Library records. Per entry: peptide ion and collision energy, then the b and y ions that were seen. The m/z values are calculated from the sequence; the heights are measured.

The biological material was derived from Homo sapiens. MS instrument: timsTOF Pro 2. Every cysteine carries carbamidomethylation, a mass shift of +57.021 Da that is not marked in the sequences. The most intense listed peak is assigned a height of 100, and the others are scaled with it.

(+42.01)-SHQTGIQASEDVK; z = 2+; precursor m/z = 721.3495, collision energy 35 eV
#1 246.181: 48 = y(2)
#2 267.109: 67 = b(2)
#3 361.208: 39 = y(3)
#4 395.167: 59 = b(3)
#5 496.215: 76 = b(4)
#6 553.237: 29 = b(5)
#7 577.283: 8 = y(5)
#8 666.321: 92 = b(6)
#9 776.378: 24 = y(7)
#10 865.416: 60 = b(8)
#11 889.463: 54 = y(8)
#12 946.484: 51 = y(9)
#13 952.448: 8 = b(9)
#14 1047.532: 35 = y(10)
#15 1175.590: 100 = y(11)
#16 1196.518: 63 = b(11)
#17 1295.586: 26 = b(12)

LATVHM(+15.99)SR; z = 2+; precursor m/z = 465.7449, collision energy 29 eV
#1 286.176: 89 = b(3)
#2 385.245: 57 = b(4)
#3 409.186: 71 = y(3)
#4 522.303: 100 = b(5)
#5 546.245: 64 = y(4)
#6 645.314: 43 = y(5)
#7 746.361: 42 = y(6)
#8 817.398: 36 = y(7)

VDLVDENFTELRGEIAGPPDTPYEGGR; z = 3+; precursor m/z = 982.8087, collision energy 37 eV
#1 427.255: 65 = b(4)
#2 542.282: 37 = b(5)
#3 544.754: 100 = y(10)(2+)
#4 573.265: 44 = y(11)(2+)
#5 671.325: 74 = b(6)
#6 678.321: 20 = y(6)
#7 716.359: 75 = b(12)(2+)
#8 779.368: 46 = y(7)
#9 785.368: 51 = b(7)
#10 809.391: 54 = b(14)(2+)
#11 865.933: 51 = b(15)(2+)
#12 901.452: 36 = b(16)(2+)
#13 929.963: 40 = b(17)(2+)
#14 957.471: 38 = y(18)(2+)
#15 978.489: 62 = b(18)(2+)
#16 991.448: 25 = y(9)
#17 1007.995: 39 = y(19)(2+)
#18 1033.484: 33 = b(9)
#19 1081.529: 52 = y(20)(2+)
#20 1084.529: 41 = b(20)(2+)
#21 1088.501: 37 = y(10)
#22 1138.551: 32 = y(21)(2+)
#23 1145.522: 23 = y(11)
#24 1162.526: 24 = b(10)
#25 1216.559: 27 = y(12)
#26 1260.585: 17 = y(23)(2+)
#27 1275.610: 73 = b(11)
#28 1310.120: 34 = y(24)(2+)
#29 1329.632: 17 = b(24)(2+)
#30 1329.643: 52 = y(13)
#31 1366.662: 46 = y(25)(2+)
#32 1431.711: 24 = b(12)

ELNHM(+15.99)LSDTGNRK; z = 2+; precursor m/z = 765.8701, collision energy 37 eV
#1 494.236: 81 = b(4)
#2 575.326: 100 = y(5)
#3 641.271: 75 = b(5)
#4 777.385: 65 = y(7)
#5 841.387: 90 = b(7)
#6 956.414: 57 = b(8)
#7 1037.504: 97 = y(9)

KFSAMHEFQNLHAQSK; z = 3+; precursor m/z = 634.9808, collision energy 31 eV
#1 416.195: 22 = b(7)(2+)
#2 536.780: 74 = y(9)(2+)
#3 553.758: 81 = b(9)(2+)
#4 565.280: 50 = b(5)
#5 570.299: 58 = y(5)
#6 669.831: 100 = y(11)(2+)
#7 683.383: 30 = y(6)
#8 702.339: 51 = b(6)
#9 797.426: 49 = y(7)
#10 814.386: 82 = y(14)(2+)
#11 831.382: 30 = b(7)
#12 887.920: 66 = y(15)(2+)
#13 925.485: 49 = y(8)
#14 1072.553: 33 = y(9)
#15 1333.636: 63 = b(11)

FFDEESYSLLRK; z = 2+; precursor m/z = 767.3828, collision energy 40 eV
#1 295.144: 52 = b(2)
#2 303.214: 32 = y(2)
#3 410.171: 52 = b(3)
#4 416.298: 14 = y(3)
#5 529.382: 36 = y(4)
#6 539.214: 23 = b(4)
#7 616.414: 49 = y(5)
#8 668.256: 15 = b(5)
#9 755.288: 25 = b(6)
#10 779.477: 35 = y(6)
#11 866.509: 100 = y(7)
#12 995.552: 73 = y(8)
#13 1005.384: 11 = b(8)
#14 1124.595: 39 = y(9)
#15 1239.622: 75 = y(10)
#16 1386.690: 13 = y(11)
#17 1387.653: 11 = b(11)

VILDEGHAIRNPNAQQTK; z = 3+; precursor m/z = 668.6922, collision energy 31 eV
#1 570.313: 32 = b(5)
#2 609.833: 56 = b(11)(2+)
#3 717.882: 48 = y(13)(2+)
#4 782.403: 57 = y(14)(2+)
#5 786.410: 22 = y(7)
#6 839.916: 11 = y(15)(2+)
#7 896.458: 100 = y(16)(2+)
#8 948.515: 52 = b(9)
#9 1218.659: 44 = b(11)
#10 1240.676: 40 = y(11)

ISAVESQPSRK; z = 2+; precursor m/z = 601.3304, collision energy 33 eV
#1 487.299: 89 = y(4)
#2 500.271: 100 = b(5)
#3 702.389: 78 = y(6)
#4 831.432: 73 = y(7)
#5 930.500: 46 = y(8)
#6 1001.537: 54 = y(9)
#7 1088.569: 35 = y(10)